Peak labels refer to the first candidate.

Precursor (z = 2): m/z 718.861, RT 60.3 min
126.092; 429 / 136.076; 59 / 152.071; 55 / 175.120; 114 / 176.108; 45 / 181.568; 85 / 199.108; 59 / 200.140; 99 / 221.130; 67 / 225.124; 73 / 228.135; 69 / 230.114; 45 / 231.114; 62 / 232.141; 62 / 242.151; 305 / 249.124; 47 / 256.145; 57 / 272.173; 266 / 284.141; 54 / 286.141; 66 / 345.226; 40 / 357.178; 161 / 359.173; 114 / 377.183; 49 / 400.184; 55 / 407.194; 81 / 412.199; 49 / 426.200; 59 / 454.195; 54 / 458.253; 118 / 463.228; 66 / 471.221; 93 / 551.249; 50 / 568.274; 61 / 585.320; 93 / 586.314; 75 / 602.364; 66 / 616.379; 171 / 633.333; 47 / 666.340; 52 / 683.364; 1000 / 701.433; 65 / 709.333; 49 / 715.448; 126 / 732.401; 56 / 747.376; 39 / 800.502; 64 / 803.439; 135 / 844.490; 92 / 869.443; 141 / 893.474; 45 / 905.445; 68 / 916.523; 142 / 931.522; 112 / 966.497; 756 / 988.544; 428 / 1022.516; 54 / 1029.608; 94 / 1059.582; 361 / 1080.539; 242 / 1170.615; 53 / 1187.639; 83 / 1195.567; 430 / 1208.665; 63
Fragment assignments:
| m/z | ion |
|---|---|
| 175.120 | y1+ |
| 272.173 | y2+ |
| 458.253 | y3+ |
| 586.314 | y4+ |
| 683.364 | y5+ |
| 869.443 | y6+ |
| 966.497 | y7+ |
| 1080.539 | y8+ |
| 1195.567 | y9+ |
| 242.151 | b2+ |
| 357.178 | b3+ |
| 471.221 | b4+ |
| 568.274 | b5+ |
| 666.340 | y5-NH3+ |
| 225.124 | b2-NH3+ |
| 454.195 | b4-NH3+ |
| 551.249 | b5-NH3+ |
| 256.145 | int PW-CO |
| 284.141 | int PW |
| 286.141 | int K(ac)D |
| 400.184 | int K(ac)DN |
| 412.199 | int WPQ |
| 126.092 | imm. K(ac)-NH3 |
Candidate sequences:
1. AK(ac)DNPWPQWPR (0.95)
Intensity explained: 56%
Source protein: Glutamate synthase [NADH] (GLT1, Q12680)
Protein positions: 1962-1972
Organism: Saccharomyces cerevisiae
Order not fixed by the main ion series: A1-K2

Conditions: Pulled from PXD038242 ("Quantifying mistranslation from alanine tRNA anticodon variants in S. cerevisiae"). Species: Saccharomyces cerevisiae. Experimental condition: material: cells; medium: medium lacking leucine and uracil. Proteins were proteolysed with trypsin. Mass spectrometer Orbitrap Eclipse, fragmentation HCD.